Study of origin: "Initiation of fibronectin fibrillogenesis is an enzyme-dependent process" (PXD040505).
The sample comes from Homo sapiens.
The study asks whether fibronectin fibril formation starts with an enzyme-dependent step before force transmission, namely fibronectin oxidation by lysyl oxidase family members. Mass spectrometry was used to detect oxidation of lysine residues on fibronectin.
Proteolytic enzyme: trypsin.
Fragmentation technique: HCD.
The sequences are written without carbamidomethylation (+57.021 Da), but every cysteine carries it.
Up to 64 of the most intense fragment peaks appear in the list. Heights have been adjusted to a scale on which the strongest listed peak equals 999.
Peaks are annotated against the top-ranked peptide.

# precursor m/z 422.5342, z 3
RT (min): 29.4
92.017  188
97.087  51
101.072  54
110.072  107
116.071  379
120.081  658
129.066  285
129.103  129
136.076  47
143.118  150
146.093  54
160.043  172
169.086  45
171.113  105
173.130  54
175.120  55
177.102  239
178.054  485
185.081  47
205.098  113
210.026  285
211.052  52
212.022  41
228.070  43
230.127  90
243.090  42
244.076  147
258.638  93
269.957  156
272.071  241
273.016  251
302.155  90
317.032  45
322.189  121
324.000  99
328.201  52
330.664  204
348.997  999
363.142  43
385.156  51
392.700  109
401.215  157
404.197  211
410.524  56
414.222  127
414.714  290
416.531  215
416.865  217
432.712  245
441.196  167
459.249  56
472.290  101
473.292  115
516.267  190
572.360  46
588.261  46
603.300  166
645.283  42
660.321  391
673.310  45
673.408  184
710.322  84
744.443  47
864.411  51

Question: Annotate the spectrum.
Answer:
175.120 → y1 +R
322.189 → y2 +F
459.249 → y3 +H
230.127 → y3(2+)
516.267 → y4 +G
258.638 → y4(2+)
603.300 → y5 +S
302.155 → y5(2+)
660.321 → y6 +G
330.664 → y6(2+)
404.197 → y7(2+) +F
864.411 → y8 +G
432.712 → y8(2+)
272.071 → b2-NH3
385.156 → b3-NH3
441.196 → b4-H2O
588.261 → b5-H2O
645.283 → b6-H2O
101.072 → a1
416.531 → precursor-H2O(3+)
416.865 → precursor-NH3(3+)
110.072 → immonium H
120.081 → immonium F

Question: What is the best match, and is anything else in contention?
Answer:
1. QCLGFGSGHFR (high)

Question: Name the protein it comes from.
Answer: Fibronectin (FN1, P02751), residues 2325 to 2335.

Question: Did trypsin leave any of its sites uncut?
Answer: Count: 0.